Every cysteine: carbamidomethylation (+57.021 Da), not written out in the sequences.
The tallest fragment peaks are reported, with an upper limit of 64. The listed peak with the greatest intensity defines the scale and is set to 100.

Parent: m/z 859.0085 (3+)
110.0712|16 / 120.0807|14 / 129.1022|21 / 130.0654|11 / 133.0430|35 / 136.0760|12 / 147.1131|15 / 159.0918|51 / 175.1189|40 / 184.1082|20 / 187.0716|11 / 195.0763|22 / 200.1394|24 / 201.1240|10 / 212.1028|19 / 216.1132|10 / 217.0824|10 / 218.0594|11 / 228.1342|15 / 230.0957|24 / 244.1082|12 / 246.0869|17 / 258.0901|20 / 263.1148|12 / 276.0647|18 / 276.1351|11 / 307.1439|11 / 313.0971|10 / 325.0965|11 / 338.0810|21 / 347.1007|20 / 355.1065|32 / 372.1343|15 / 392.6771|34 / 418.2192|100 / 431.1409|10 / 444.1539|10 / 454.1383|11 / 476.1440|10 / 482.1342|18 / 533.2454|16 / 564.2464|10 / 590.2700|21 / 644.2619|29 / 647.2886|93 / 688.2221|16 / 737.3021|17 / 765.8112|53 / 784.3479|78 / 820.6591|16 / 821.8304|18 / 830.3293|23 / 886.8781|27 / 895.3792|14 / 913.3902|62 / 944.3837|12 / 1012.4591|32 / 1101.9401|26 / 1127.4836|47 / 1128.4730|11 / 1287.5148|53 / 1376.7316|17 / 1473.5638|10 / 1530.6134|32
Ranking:
1. NPCGEEDLEGWCDVEHGGDGWR as its M+1 isotope: 90%
Chemical formula: C106H148N32O40S2
Share of listed intensity explained: 76%
Source protein: F-box only protein 2 (FBXO2, Q9UK22)
Protein positions: 126-147
Measured neutral mass: 2574.004 Da (M+1 peak)
Assigned peaks:
110.0712|16 <imm(H)> / 120.0807|14 <unknown> / 129.1022|21 <unknown> / 130.0654|11 <unknown> / 133.0430|35 <imm(C(cam))> / 136.0760|12 <unknown> / 147.1131|15 <unknown> / 159.0918|51 <imm(W)> / 175.1189|40 <y1+> / 184.1082|20 <a2+> / 187.0716|11 <int(GE)> / 195.0763|22 <b2-NH3+> / 200.1394|24 <unknown> / 201.1240|10 <unknown> / 212.1028|19 <b2+> / 216.1132|10 <int(GW-CO)> / 217.0824|10 <unknown> / 218.0594|11 <int(CG)> / 228.1342|15 <unknown> / 230.0957|24 <int(PC-CO)> / 244.1082|12 <int(GW)> / 246.0869|17 <unknown> / 258.0901|20 <int(PC)> / 263.1148|12 <unknown> / 276.0647|18 <int(CD)> / 276.1351|11 <unknown> / 307.1439|11 <unknown> / 313.0971|10 <unknown> / 325.0965|11 <unknown> / 338.0810|21 <unknown> / 347.1007|20 <int(CGE)> / 355.1065|32 <b3-NH3+> / 372.1343|15 <b3+> / 392.6771|34 <y7++> / 418.2192|100 <y3+> / 431.1409|10 <int(GEED)> / 444.1539|10 <int(PCGE)> / 454.1383|11 <unknown> / 476.1440|10 <int(CGEE)> / 482.1342|18 <unknown> / 533.2454|16 <y4+> / 564.2464|10 <y10++> / 590.2700|21 <y5+> / 644.2619|29 <y11++> / 647.2886|93 <y6+> / 688.2221|16 <int(PCGEED)> / 737.3021|17 <y12++> / 765.8112|53 <y13++> / 784.3479|78 <y7+> / 820.6591|16 <y21+++> / 821.8304|18 <unknown> / 830.3293|23 <y14++> / 886.8781|27 <y15++> / 895.3792|14 <y8-H2O+> / 913.3902|62 <y8+> / 944.3837|12 <y16++> / 1012.4591|32 <y9+> / 1101.9401|26 <y19++> / 1127.4836|47 <y10+> / 1128.4730|11 <unknown> / 1287.5148|53 <unknown> / 1376.7316|17 <unknown> / 1473.5638|10 <unknown> / 1530.6134|32 <y13+>

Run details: The sample was obtained from Homo sapiens. Recorded for this sample: clinical group: histologically normal; time: adult; material: kidney; extract: SDS-PAGE gel protein fractionation; method: gel fractionation, LTQ Orbitrap Elite; fraction: 24. The protease here was trypsin. Fragmentation was carried out by HCD.